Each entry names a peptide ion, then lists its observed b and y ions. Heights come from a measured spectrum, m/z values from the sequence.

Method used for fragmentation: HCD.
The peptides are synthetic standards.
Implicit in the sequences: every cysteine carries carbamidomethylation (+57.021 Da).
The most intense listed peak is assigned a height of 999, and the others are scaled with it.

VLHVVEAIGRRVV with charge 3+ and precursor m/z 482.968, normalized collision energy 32
add_peak(213.160, 43) b2;
add_peak(350.219, 188) b3;
add_peak(385.753, 116) y7^2+;
add_peak(449.287, 29) b4;
add_peak(450.275, 304) y8^2+;
add_peak(499.809, 666) y9^2+;
add_peak(549.343, 999) y10^2+;
add_peak(617.873, 898) y11^2+;
add_peak(674.415, 116) y12^2+

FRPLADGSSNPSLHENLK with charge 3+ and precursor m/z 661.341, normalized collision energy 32
add_peak(147.113, 260) y1;
add_peak(260.197, 70) y2;
add_peak(293.179, 30) b5^2+;
add_peak(304.177, 250) b2;
add_peak(320.674, 90) y5^2+;
add_peak(350.692, 90) b6^2+;
add_peak(374.240, 110) y3;
add_peak(377.216, 50) y6^2+;
add_peak(379.203, 140) b7^2+;
add_peak(420.732, 70) y7^2+;
add_peak(422.719, 70) b8^2+;
add_peak(466.235, 40) b9^2+;
add_peak(469.259, 999) y8^2+;
add_peak(503.282, 180) y4;
add_peak(523.257, 70) b10^2+;
add_peak(526.280, 50) y9^2+;
add_peak(569.796, 50) y10^2+;
add_peak(571.783, 40) b11^2+;
add_peak(585.351, 160) b5;
add_peak(613.312, 20) y11^2+;
add_peak(615.299, 40) b12^2+;
add_peak(640.341, 460) y5;
add_peak(641.823, 40) y12^2+;
add_peak(700.378, 380) b6;
add_peak(740.371, 50) b14^2+;
add_peak(753.425, 280) y6;
add_peak(757.399, 310) b7;
add_peak(791.397, 180) y15^2+;
add_peak(804.892, 50) b15^2+;
add_peak(839.923, 50) y16^2+;
add_peak(840.457, 310) y7;
add_peak(844.431, 300) b8;
add_peak(861.913, 140) b16^2+;
add_peak(918.455, 50) b17^2+;
add_peak(931.463, 360) b9;
add_peak(937.510, 939) y8;
add_peak(1045.506, 639) b10;
add_peak(1051.553, 70) y9;
add_peak(1138.585, 30) y10;
add_peak(1229.591, 30) b12;
add_peak(1342.675, 50) b13

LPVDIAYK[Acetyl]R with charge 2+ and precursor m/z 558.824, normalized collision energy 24
add_peak(175.119, 20) y1;
add_peak(211.144, 150) b2;
add_peak(310.213, 70) b3;
add_peak(345.224, 10) y2;
add_peak(425.239, 130) b4;
add_peak(453.756, 20) y7^2+;
add_peak(502.282, 999) y8^2+;
add_peak(508.288, 110) y3;
add_peak(538.324, 70) b5;
add_peak(579.325, 270) y4;
add_peak(609.361, 40) b6;
add_peak(692.409, 130) y5;
add_peak(807.436, 310) y6;
add_peak(906.504, 250) y7;
add_peak(1003.557, 80) y8

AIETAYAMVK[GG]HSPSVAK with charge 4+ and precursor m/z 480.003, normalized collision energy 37
add_peak(147.113, 999) y1;
add_peak(185.128, 579) b2;
add_peak(218.150, 999) y2;
add_peak(251.155, 90) y5^2+;
add_peak(314.171, 100) b3;
add_peak(317.218, 220) y3;
add_peak(323.182, 50) y8^3+;
add_peak(404.250, 200) y4;
add_peak(415.219, 60) b4;
add_peak(484.270, 380) y8^2+;
add_peak(486.256, 110) b5;
add_peak(501.303, 889) y5;
add_peak(533.804, 330) y9^2+;
add_peak(588.335, 699) y6;
add_peak(599.324, 440) y10^2+;
add_peak(634.843, 639) y11^2+;
add_peak(716.374, 240) y12^2+;
add_peak(725.394, 999) y7;
add_peak(802.417, 80) y14^2+;
add_peak(967.532, 390) y8;
add_peak(1066.600, 220) y9;
add_peak(1197.641, 90) y10

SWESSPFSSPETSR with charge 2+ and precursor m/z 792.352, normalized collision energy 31
add_peak(175.119, 20) y1;
add_peak(262.151, 20) y2;
add_peak(274.119, 450) b2;
add_peak(363.199, 30) y3;
add_peak(403.161, 140) b3;
add_peak(490.193, 30) b4;
add_peak(504.243, 70) y9^2+;
add_peak(547.759, 20) y10^2+;
add_peak(577.225, 10) b5;
add_peak(589.294, 170) y5;
add_peak(676.326, 110) y6;
add_peak(763.358, 140) y7;
add_peak(910.427, 70) y8;
add_peak(1007.479, 999) y9;
add_peak(1094.511, 180) y10;
add_peak(1181.543, 300) y11;
add_peak(1310.586, 170) y12

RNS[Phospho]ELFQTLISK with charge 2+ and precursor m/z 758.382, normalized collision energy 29
add_peak(147.113, 240) y1;
add_peak(234.145, 999) y2;
add_peak(271.151, 160) b2;
add_peak(347.229, 470) y3;
add_peak(438.150, 80) b3;
add_peak(460.313, 130) y4;
add_peak(478.205, 70) b7^2+;
add_peak(528.729, 320) b8^2+;
add_peak(561.361, 210) y5;
add_peak(585.271, 100) b9^2+;
add_peak(641.813, 80) b10^2+;
add_peak(680.276, 170) b5;
add_peak(689.419, 120) y6;
add_peak(827.345, 260) b6;
add_peak(836.488, 150) y7;
add_peak(949.572, 80) y8;
add_peak(955.403, 250) b7;
add_peak(1056.451, 160) b8;
add_peak(1078.614, 170) y9;
add_peak(1169.535, 310) b9;
add_peak(1282.619, 509) b10

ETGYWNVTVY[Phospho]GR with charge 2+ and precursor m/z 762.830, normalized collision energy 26
add_peak(175.119, 60) y1;
add_peak(231.098, 20) b2;
add_peak(232.140, 70) y2;
add_peak(288.119, 80) b3;
add_peak(451.182, 90) b4;
add_peak(475.170, 300) y3;
add_peak(537.742, 90) y8^2+;
add_peak(574.238, 220) y4;
add_peak(637.262, 100) b5;
add_peak(675.286, 999) y5;
add_peak(751.305, 20) b6;
add_peak(774.355, 310) y6;
add_peak(850.373, 80) b7;
add_peak(888.398, 589) y7;
add_peak(1074.477, 529) y8;
add_peak(1237.540, 60) y9;
add_peak(1294.562, 80) y10